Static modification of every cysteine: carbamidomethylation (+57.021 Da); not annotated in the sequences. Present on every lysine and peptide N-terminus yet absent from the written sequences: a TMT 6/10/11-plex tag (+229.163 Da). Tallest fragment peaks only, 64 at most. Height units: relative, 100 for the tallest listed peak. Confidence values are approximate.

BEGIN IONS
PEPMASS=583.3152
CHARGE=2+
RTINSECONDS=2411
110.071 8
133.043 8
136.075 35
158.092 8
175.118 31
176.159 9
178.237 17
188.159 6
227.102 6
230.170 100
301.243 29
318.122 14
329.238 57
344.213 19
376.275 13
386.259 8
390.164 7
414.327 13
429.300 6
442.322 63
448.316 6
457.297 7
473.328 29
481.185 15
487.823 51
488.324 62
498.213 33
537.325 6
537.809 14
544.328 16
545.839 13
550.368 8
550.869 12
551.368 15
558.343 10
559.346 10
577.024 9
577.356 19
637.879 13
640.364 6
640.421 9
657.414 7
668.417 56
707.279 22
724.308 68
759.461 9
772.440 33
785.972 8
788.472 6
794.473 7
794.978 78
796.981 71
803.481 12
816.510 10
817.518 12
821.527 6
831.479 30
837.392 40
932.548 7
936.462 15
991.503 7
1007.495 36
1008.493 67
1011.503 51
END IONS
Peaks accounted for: Imm-C(cam) (133.043), Imm-Y (136.075), y1-NH3 (158.092), y1 (175.118), intact tag (230.170), a1 (301.243), y2-NH3 (318.122), b1 (329.238), internal-PEY (390.164), a2 (414.327), b2 (442.322), y3-NH3 (481.185), y3 (498.213), a4 (640.421), b4 (668.417), y5-NH3 (707.279), y5 (724.308), a5 (803.481), b5 (831.479), y6 (837.392), b6 (991.503)
Candidate sequences: {"VIPEYCR": 0.95}
Modifications: only the fixed ones; Elemental formula: C49[13C]4H85N12[15N]O14S; Calculated monoisotopic mass: 1164.6164 Da; Matched intensity: 44%; Bonds covered: 5 of 6; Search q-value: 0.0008; Species: Felis catus

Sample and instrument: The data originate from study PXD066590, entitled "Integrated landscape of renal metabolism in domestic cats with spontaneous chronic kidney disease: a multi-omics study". The material is from Felis catus. Sample conditions: material: kidney medulla. enzyme=trypsin. The measurements were made on Orbitrap Fusion Lumos.